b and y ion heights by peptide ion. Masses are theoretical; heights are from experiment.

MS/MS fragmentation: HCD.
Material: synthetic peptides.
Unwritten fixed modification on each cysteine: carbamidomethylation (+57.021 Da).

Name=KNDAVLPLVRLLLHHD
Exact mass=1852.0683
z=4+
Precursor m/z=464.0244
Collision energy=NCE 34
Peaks
243.15: 50 <b2>, 271.10: 480 <y2>, 358.17: 70 <b3>, 404.91: 290 <y10+++>, 408.16: 80 <y3>, 429.21: 180 <b4>, 501.80: 100 <y8++>, 521.25: 30 <y4>, 528.28: 689 <b5>, 558.34: 180 <y9++>,
606.86: 999 <y10++>, 641.36: 70 <b6>, 663.41: 60 <y11++>

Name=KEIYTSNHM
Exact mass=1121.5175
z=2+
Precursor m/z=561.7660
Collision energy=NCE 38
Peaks
150.06: 18 <y1>, 258.14: 254 <b2>, 287.12: 999 <y2>, 371.23: 164 <b3>, 401.16: 200 <y3>, 487.24: 36 <b8++>, 488.19: 254 <y4>, 534.29: 55 <b4>, 589.24: 436 <y5>, 635.34: 36 <b5>,
722.37: 36 <b6>, 752.30: 400 <y6>, 836.41: 91 <b7>, 865.39: 363 <y7>, 994.43: 164 <y8>

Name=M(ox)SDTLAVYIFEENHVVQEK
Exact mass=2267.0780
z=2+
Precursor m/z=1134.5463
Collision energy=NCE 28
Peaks
235.07: 133 <b2>, 276.16: 133 <y2>, 350.10: 200 <b3>, 404.21: 333 <y3>, 451.15: 333 <b4>, 503.28: 333 <y4>, 564.23: 333 <b5>, 602.35: 67 <y5>, 635.27: 666 <b6>, 734.34: 533 <b7>,
739.41: 133 <y6>, 853.45: 333 <y7>, 897.40: 333 <b8>, 960.00: 133 <y16++>, 982.50: 266 <y8>, 1010.49: 200 <b9>, 1111.54: 400 <y9>, 1258.61: 999 <y10>, 1371.69: 666 <y11>, 1534.75: 999 <y12>,
1633.82: 266 <y13>, 1704.86: 266 <y14>

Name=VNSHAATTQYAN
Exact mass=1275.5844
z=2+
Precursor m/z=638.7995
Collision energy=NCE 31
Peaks
133.06: 899 <y1>, 204.10: 519 <y2>, 367.16: 140 <y3>, 391.69: 40 <b8++>, 438.21: 140 <b4>, 455.72: 250 <b9++>, 509.25: 180 <b5>, 537.25: 160 <b10++>, 572.77: 40 <b11++>, 580.28: 280 <b6>,
681.33: 190 <b7>, 697.32: 70 <y6>, 782.38: 130 <b8>, 910.44: 999 <b9>, 1073.50: 360 <b10>, 1144.54: 170 <b11>

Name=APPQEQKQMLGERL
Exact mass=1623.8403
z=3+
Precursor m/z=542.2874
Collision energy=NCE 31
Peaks
169.10: 160 <b2>, 288.20: 20 <y2>, 423.73: 10 <y7++>, 474.27: 150 <y4>, 551.81: 10 <y9++>, 587.35: 110 <y5>, 616.33: 20 <y10++>, 651.31: 10 <b6>, 680.36: 60 <y11++>, 718.39: 100 <y6>,
728.88: 999 <y12++>, 777.41: 40 <y13++>, 846.45: 60 <y7>, 974.55: 20 <y8>, 1102.60: 20 <y9>, 1231.65: 30 <y10>

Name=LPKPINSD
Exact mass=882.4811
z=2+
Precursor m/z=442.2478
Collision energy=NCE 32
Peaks
134.04: 360 <y1>, 211.14: 200 <b2>, 221.08: 659 <y2>, 335.12: 200 <y3>, 339.24: 200 <b3>, 385.71: 549 <y7++>, 436.29: 50 <b4>, 545.26: 999 <y5>, 549.38: 130 <b5>, 663.42: 240 <b6>,
673.35: 390 <y6>, 770.40: 829 <y7>

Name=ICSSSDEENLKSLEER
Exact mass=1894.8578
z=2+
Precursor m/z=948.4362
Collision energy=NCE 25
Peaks
175.12: 362 <y1>, 274.12: 450 <b2>, 304.16: 387 <y2>, 361.15: 137 <b3>, 433.20: 237 <y3>, 546.29: 225 <y4>, 623.82: 150 <y10++>, 633.32: 999 <y5>, 650.24: 287 <b6>, 724.85: 250 <y12++>,
761.42: 375 <y6>, 768.36: 225 <y13++>, 811.88: 762 <y14++>, 891.89: 624 <y15++>, 908.33: 162 <b8>, 988.54: 337 <y8>, 1117.58: 175 <y9>, 1135.46: 250 <b10>, 1246.63: 462 <y10>, 1263.55: 175 <b11>,
1361.65: 237 <y11>, 1448.69: 225 <y12>, 1535.72: 212 <y13>, 1592.71: 275 <b14>, 1622.75: 475 <y14>

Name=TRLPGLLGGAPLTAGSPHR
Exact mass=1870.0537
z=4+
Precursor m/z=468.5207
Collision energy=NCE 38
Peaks
175.12: 320 <y1>, 205.12: 60 <y3++>, 258.16: 110 <b2>, 263.16: 10 <b5++>, 312.51: 30 <y9+++>, 312.66: 10 <y6++>, 319.70: 50 <b6++>, 363.19: 40 <y7++>, 371.24: 100 <b3>, 404.76: 10 <b8++>,
409.23: 240 <y3>, 468.26: 140 <y9++>, 496.26: 90 <y4>, 525.31: 629 <b5>, 553.28: 490 <y5>, 624.32: 519 <y6>, 638.40: 769 <b6>, 725.37: 999 <y7>, 751.48: 40 <b7>, 838.45: 250 <y8>,
865.53: 70 <b9>, 935.51: 160 <y9>

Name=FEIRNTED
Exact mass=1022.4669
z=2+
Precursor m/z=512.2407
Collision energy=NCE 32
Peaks
134.04: 220 <y1>, 263.09: 30 <y2>, 277.12: 410 <b2>, 330.68: 20 <b5++>, 381.20: 60 <b6++>, 546.30: 80 <b4>, 634.28: 200 <y5>, 660.35: 130 <b5>, 747.36: 999 <y6>, 761.39: 280 <b6>,
876.41: 430 <y7>, 890.44: 140 <b7>